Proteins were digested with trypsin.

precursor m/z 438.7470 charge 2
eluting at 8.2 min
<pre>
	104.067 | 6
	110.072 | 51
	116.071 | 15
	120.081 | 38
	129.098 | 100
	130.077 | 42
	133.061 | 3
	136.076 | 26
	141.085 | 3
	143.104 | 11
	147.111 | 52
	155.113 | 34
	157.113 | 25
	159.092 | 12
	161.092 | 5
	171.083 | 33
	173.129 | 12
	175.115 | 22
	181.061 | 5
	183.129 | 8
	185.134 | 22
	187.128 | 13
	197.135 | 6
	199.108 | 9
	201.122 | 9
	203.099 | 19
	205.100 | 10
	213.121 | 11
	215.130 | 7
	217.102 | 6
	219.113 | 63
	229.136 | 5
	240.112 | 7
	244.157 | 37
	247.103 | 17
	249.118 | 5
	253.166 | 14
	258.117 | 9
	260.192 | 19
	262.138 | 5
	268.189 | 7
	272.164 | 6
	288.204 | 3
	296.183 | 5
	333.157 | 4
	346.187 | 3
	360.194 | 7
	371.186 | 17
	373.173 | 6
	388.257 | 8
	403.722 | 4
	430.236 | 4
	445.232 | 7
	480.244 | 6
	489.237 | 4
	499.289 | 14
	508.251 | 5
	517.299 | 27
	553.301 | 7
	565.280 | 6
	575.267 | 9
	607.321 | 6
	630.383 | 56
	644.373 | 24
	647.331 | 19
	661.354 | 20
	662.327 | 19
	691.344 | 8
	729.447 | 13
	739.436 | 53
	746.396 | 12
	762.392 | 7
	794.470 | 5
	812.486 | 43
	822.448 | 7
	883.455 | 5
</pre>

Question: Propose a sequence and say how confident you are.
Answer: M[Oxidation]VIEQLK
Confidence in the match: 99%

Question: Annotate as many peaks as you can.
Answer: 147.111 is y1, 260.192 is y2, 388.257 is y3, 517.299 is y4, 630.383 is y5, 729.447 is y6, 360.194 is b3, 489.237 is b4, 499.289 is y4-H2O, 219.113 is a2, 430.236 is prec-NH3^2+

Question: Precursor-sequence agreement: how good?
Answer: The deviation from the calculated m/z of 438.7466 is +0.9 ppm.

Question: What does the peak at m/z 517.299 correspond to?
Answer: The peak at m/z 517.299 is y4: the last 4 residues (EQLK), charge 1+.

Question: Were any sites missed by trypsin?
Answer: It has none.

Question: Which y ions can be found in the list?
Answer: y1, y2, y3, y4, y5 and y6.